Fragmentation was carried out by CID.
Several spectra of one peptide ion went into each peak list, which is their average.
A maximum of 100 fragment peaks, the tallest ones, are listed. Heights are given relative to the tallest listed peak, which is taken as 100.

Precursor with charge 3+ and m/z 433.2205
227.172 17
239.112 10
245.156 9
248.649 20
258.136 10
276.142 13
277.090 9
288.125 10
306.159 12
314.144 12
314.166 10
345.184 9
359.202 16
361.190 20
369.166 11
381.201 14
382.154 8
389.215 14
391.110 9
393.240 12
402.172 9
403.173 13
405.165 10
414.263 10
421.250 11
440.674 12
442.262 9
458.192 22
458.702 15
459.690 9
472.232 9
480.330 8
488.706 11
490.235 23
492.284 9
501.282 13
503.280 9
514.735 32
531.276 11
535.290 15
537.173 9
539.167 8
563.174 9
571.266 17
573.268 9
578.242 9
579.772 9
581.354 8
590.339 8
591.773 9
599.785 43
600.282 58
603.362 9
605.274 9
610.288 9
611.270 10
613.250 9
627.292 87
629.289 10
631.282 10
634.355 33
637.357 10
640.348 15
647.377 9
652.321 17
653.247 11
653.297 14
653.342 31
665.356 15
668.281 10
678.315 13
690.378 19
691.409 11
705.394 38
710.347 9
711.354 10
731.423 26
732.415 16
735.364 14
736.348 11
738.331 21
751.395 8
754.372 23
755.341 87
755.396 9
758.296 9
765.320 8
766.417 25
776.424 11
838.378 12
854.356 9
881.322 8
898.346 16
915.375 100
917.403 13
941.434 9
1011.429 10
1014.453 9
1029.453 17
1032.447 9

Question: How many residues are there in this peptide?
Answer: Its length is 10 residues.

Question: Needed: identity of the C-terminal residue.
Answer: R (arginine).

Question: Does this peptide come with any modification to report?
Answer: Yes, list carbamidomethylation on C5.

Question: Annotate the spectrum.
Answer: 314.144 y4 2+, 361.190 y2, 369.166 y5-H2O 2+, 402.172 internal LC[+57.0215]Q, 458.192 y6 2+, 472.232 y3-H2O, 490.235 y3, 514.735 y7 2+, 571.266 y8 2+, 599.785 y9 2+, 600.282 y9 2+ 13C, 627.292 y4, 653.342 b6-H2O, 738.331 y5-NH3, 755.341 y5, 898.346 y6-NH3, 915.375 y6, 1011.429 y7-NH3

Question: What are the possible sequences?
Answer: VGLLC[+57.0215]QHEWR - 99%

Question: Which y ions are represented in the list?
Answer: y2, y3, y4, y5, y6, y7, y8 and y9.

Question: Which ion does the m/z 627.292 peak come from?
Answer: The identity of the m/z 627.292 peak is y4: the last 4 residues (HEWR), charge 1+.

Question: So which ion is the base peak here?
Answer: The peak at m/z 915.375 is assigned to y6, which represents the last 6 residues (CQHEWR), charge 1+.